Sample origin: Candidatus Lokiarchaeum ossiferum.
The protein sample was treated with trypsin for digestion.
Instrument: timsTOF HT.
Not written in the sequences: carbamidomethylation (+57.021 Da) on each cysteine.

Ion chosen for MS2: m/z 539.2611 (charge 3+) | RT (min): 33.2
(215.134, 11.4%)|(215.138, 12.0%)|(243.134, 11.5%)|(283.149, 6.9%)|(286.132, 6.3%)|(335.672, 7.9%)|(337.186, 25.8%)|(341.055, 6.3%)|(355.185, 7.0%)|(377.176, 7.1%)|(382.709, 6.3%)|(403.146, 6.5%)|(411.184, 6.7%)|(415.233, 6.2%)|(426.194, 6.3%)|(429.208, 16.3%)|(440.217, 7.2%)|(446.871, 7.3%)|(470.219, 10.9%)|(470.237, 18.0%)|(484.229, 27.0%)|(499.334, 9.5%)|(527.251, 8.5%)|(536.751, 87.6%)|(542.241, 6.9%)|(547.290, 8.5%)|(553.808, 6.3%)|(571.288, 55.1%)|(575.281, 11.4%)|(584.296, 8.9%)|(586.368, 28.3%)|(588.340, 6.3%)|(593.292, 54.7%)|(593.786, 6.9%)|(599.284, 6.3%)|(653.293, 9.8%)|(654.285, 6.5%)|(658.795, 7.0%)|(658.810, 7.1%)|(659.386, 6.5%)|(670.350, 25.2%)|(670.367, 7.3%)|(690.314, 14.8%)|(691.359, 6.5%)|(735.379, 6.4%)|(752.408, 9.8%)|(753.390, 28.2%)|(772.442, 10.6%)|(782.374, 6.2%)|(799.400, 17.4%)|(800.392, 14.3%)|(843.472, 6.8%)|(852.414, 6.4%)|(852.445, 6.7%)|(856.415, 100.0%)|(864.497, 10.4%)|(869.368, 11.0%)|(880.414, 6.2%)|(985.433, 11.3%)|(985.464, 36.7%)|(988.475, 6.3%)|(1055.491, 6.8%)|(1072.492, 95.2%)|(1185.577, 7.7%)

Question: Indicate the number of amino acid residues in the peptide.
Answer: Residue count: 15.

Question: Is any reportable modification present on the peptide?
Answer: No reportable modification.

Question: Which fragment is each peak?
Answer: 215.138 -> a(2); 243.134 -> b(2); 403.146 -> SEGE internal; 470.237 -> y(4); 484.229 -> y(9)-18(2+); 536.751 -> y(10)(2+); 571.288 -> y(5); 584.296 -> y(11)-18(2+); 593.292 -> y(11)(2+); 658.810 -> y(12)(2+); 670.350 -> y(6); 782.374 -> y(7)-17; 799.400 -> y(7); 856.415 -> y(8); 985.464 -> y(9); 1072.492 -> y(10); 1185.577 -> y(11)

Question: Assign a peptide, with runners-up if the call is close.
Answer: ELGMISEGEVTHEGK - 99%

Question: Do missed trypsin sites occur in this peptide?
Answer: Count: 0.

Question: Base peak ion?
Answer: The annotation at m/z 856.415 is y(8), which stands for the last 8 residues (GEVTHEGK), charge 1+.

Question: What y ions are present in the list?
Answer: y4, y5, y6, y7, y8, y9, y10, y11 and y12.